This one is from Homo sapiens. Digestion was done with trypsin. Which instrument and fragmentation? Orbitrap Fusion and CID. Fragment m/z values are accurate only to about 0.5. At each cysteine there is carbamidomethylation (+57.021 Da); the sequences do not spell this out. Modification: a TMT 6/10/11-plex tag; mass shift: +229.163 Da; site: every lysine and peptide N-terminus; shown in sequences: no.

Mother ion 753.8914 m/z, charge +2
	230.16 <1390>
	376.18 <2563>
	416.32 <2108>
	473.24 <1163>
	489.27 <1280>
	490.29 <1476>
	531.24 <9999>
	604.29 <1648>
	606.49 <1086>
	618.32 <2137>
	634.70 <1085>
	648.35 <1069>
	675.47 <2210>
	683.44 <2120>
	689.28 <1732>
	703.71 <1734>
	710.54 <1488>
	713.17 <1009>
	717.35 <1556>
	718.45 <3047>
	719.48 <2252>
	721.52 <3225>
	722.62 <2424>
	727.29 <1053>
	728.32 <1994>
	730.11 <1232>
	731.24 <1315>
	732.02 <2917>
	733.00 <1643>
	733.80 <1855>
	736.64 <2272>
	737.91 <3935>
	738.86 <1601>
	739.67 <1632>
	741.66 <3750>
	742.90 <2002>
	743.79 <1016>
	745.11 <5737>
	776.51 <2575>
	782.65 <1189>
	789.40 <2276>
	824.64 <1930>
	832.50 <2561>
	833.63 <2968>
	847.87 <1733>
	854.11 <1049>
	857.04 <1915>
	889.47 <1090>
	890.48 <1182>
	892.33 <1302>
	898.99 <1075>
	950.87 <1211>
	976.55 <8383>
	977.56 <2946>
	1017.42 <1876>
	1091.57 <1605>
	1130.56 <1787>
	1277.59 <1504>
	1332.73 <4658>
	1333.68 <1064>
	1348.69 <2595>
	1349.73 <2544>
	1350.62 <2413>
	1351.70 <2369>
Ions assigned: b1 (416.32); y4-NH3 (473.24); y4 (490.29); b2 (531.24); b3 or y5 (618.32); y6 (675.47); p-H2O^2 (745.11); y7 (776.51); b5 (832.50); b6 or y8 (889.47); y9 (976.55); y9 13C (977.56); b7 (1017.42); y10 (1091.57); b8 (1130.56); b10 (1332.73); b10 13C (1333.68)
Peptide: WDSLTGQLSDR, probability 99%
Modified residues: only the fixed ones
Intensity explained: 38%
Bonds covered: 7 of 10
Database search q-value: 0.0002
Precursor neutral mass: 1505.768 Da
Residues whose order the peaks leave open: S3-L4, G6-Q7, S9-D10